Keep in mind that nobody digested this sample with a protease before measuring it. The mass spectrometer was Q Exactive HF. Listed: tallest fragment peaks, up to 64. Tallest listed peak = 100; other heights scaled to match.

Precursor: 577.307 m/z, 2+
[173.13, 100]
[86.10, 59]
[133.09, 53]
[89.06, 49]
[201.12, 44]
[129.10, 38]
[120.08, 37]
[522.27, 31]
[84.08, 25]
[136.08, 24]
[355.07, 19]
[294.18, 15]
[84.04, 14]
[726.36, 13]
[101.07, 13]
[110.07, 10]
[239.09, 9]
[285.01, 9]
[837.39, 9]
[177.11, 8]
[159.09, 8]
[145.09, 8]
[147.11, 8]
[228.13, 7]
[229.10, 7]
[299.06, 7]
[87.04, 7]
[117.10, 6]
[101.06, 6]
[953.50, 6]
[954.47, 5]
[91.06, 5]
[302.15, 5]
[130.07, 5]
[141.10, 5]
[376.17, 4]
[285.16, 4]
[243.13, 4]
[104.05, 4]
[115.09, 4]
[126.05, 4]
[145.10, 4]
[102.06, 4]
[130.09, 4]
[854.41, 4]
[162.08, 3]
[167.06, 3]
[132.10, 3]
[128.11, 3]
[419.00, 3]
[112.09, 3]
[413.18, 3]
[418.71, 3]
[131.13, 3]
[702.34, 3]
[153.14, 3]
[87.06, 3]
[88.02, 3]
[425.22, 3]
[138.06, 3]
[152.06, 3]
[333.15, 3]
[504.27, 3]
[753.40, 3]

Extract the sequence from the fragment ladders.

A neutral mass of 1152.599 Da follows from the precursor at m/z 577.307 with charge 2+.

y series read C-terminus first; origin at water plus a proton (19.018):
y1 147.11: +128.09 = K
y2 294.18: +147.07 = F
y3 425.22: +131.04 = M
y4 522.27: +97.05 = P
y6 726.36: +204.09 = tentatively F + G, order unknown
y7 854.41: +128.05 = Q
y8 953.50: +99.09 = V
Remainder from the last y ion to MH+: 200.11 = tentatively L/I + S, or T + V, order unknown

Result: <gap 200.11>VQ<gap 204.09>PMFK, incomplete where a mass is shown.

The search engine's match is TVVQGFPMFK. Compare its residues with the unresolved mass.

The gap of 200.11 is TV, calculated 200.116.
The gap of 204.09 is GF, calculated 204.090.
Calculated mass 1152.600 Da; observed 1152.599 Da.

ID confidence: firm, 99%
Assigned peaks: 173.13: a2+, 201.12: b2+, 129.10: y1-H2O+, 120.08: imm F, 522.27: y4+, 84.08: imm K-NH3, 294.18: y2+, 84.04: imm Q-NH3, 726.36: y6+, 101.07: imm Q, 837.39: y7-NH3+, 147.11: y1+, 953.50: y8+, 302.15: internal GFP, 376.17: internal FPM, 285.16: internal VQG, 104.05: imm M, 130.09: y1-NH3+, 854.41: y7+, 425.22: y3+, 333.15: internal QGF